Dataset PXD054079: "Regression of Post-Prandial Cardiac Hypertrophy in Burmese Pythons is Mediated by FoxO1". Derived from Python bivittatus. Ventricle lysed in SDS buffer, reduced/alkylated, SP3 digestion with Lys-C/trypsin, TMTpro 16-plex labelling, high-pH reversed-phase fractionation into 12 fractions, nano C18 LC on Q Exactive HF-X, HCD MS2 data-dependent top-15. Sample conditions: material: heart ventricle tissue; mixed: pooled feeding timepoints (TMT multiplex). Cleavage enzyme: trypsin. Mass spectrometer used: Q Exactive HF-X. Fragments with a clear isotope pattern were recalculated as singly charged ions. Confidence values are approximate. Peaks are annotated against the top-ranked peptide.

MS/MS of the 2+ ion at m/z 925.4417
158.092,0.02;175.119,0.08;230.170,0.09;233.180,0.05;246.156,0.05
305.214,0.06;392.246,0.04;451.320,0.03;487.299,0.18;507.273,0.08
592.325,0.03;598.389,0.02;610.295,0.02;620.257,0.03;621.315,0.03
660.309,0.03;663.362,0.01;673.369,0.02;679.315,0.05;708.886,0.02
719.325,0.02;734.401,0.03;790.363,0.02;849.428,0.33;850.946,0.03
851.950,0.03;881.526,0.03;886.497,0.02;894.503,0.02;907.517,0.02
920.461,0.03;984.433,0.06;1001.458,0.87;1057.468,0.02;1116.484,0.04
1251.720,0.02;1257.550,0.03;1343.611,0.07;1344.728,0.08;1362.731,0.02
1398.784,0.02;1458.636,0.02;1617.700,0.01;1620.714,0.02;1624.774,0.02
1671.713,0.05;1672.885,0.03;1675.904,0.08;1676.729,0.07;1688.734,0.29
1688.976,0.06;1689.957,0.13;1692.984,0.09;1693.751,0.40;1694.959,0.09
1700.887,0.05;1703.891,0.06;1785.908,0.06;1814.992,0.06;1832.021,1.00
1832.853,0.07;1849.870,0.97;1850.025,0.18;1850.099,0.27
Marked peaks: y1 +R at 175.12, y5 at 620.26, y6 +V at 719.33, y7 +A at 790.36, y9 +PN at 1001.46, y10 +D at 1116.48, y12 +NI at 1343.61, y13 +D at 1458.64, b1 +(tmtpro)-S at 392.25, b2 +D at 507.27, b3 +N at 621.32, b4 +I at 734.40, b5 +D at 849.43, y1-NH3 at 158.09, y9-NH3 at 984.43, precursor at 1849.87, cleaved tag at 305.21
Candidates, best first:
- (tmtpro)-SDNIDPNAVGNC(cam)NR - almost certain
Modifications: a TMTpro tag on the N-terminus and carbamidomethylation on C12; Molecular formula: C67[13C]7H121N23[15N]2O28S; Calculated mass: 1848.8709 Da; Matched intensity: 41%; Bond coverage: 9 of 13; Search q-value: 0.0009; Protein match: Laminin subunit gamma-1 (LAMC1, A0A9F2N4C2); Organism: Python bivittatus; Observed mass: 1848.869 Da; Specificity: one end was not made by the enzyme; Order not fixed by the main ion series: P6-N7, G10-N13